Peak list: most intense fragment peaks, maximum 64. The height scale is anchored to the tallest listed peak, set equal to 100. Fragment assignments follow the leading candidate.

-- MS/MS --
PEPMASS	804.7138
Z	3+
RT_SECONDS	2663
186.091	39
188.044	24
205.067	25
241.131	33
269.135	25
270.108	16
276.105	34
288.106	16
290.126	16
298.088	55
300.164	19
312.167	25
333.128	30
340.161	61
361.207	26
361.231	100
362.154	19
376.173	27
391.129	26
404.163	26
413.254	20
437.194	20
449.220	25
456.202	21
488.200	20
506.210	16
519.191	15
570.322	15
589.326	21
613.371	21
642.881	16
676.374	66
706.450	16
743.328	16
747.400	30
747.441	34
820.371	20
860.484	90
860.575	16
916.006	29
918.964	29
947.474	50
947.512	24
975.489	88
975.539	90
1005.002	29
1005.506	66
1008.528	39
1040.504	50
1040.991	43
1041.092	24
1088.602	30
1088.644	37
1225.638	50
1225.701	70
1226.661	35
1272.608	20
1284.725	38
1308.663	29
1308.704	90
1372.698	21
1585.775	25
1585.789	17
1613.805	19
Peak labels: y_3 +SVR at 361.231; y_5 +LD at 589.326; y_6 +S at 676.374; y_7 +A at 747.400; y_8 +L at 860.484; y_9 +D at 975.489; y_10 +L at 1088.602; y_11 +H at 1225.638; y_12 +M(+15.99) at 1372.698; y_16²⁺ at 918.964; y_17²⁺ +G at 947.474; y_18²⁺ +D at 1005.002; y_19²⁺ +A at 1040.504; b_3 +GAG at 186.091; b_4 +M(+15.99) at 333.128; b_5 +A at 404.163; b_6 +D at 519.191; y_12-CH4SO at 1308.704; b_5-CH4SO at 340.161; a_5 at 376.173; internal AGM(+15.99) at 276.105; internal GM(+15.99)AD at 391.129; y_18²⁺ iso1 at 1005.506; y_19²⁺ iso1 at 1040.991; y_11 iso1 at 1226.661
Best candidate: GAGM(+15.99)ADGSYTIM(+15.99)HLDLASLDSVR
Estimated probability: 99%
PTMs: oxidation on M4 and oxidation on M12 | Error: +4.1 ppm | Explained intensity: 53% | Cleavages seen: 14 of 22 | Residues whose order the peaks leave open: G1-G3, S8-I11, L19-D20, S21-R23

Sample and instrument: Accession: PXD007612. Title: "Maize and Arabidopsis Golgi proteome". The study covers Arabidopsis thaliana and Zea mays. Cleaved with trypsin. MS used: TripleTOF 5600.